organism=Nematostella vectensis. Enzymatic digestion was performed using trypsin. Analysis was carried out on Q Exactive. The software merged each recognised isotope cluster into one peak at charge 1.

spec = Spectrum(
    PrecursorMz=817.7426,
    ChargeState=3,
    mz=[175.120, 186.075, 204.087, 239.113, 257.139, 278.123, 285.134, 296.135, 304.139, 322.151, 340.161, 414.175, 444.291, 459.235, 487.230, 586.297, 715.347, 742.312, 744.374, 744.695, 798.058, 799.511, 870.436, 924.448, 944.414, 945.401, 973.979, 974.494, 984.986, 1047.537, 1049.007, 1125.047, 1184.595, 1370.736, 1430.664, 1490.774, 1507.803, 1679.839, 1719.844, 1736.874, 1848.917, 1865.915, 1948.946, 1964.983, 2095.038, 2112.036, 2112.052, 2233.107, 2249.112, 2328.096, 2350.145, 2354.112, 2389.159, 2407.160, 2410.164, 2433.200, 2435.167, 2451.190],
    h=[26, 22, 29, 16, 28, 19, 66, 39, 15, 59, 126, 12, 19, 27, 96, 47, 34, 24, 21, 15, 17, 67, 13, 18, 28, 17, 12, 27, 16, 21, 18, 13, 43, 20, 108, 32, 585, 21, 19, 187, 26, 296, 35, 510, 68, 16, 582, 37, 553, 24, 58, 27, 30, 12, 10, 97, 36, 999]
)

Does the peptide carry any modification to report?
No modification to report.

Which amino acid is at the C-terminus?
Residue: arginine (R).

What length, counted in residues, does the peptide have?
22 residues in total.

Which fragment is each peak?
175.120	y1
239.113	internal-TH
257.139	internal-HF-CO
285.134	internal-HF
322.151	b3-H2O
340.161	b3
444.291	y4
459.235	a4
487.230	b4
586.297	b5
799.511	y7
924.448	y17-H2O++
944.414	b9
1370.736	y12
1490.774	y13-NH3
1507.803	y13
1679.839	y15
1719.844	y16-NH3
1736.874	y16
1865.915	y17
1964.983	y18
2095.038	y19-NH3
2112.052	y19
2249.112	y20
2350.145	y21
2451.190	precursor

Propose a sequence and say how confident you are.
TTHFVEGGDHGNREDKINGLVR [99%]

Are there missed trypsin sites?
Uncut after R13 and K16; total 2.

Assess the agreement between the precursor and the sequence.
The expected m/z is 817.7423, making the error +0.4 ppm.

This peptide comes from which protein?
Large ribosomal subunit protein uL30 (NEMVEDRAFT_v1g245394, A7SHY5), residues 221 to 242.